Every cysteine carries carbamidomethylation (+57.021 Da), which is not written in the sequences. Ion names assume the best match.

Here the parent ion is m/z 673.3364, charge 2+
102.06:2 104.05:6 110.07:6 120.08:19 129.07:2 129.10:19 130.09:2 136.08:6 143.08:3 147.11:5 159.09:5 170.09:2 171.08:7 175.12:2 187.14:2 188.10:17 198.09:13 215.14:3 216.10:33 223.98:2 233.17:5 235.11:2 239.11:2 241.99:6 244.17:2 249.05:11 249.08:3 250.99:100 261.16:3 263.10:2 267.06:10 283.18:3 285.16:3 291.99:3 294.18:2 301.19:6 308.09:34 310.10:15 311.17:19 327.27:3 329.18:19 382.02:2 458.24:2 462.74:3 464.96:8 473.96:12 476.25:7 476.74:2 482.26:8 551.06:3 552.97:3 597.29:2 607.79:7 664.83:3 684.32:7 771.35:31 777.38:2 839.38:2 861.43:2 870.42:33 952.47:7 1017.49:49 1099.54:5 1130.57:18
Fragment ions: 120.08 immonium F, 129.10 y_1-18, 130.09 y_1-17, 147.11 y_1, 187.14 TL-28 internal, 188.10 a_2, 198.09 b_2-18, 215.14 TL internal, 216.10 b_2, 233.17 LF-28 internal, 261.16 LF internal, 294.18 y_2, 301.19 a_3, 311.17 b_3-18, 329.18 b_3, 458.24 b_4-18, 476.25 b_4, 482.26 y_4, 597.29 y_5, 664.83 parent-17^2+, 684.32 y_6, 771.35 y_7, 870.42 y_8, 1017.49 y_9, 1130.57 y_10
Ranked matches:
#1 NTLFVSSDSTFK - confident
Modifications: none | Mass error: +1.6 ppm | Bonds covered: 9 of 11 | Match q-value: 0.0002

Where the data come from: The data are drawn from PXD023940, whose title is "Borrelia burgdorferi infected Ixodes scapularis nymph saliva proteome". Experimental condition: organism: Ixodes scapularis; material: saliva. enzyme=trypsin. Run on Q Exactive.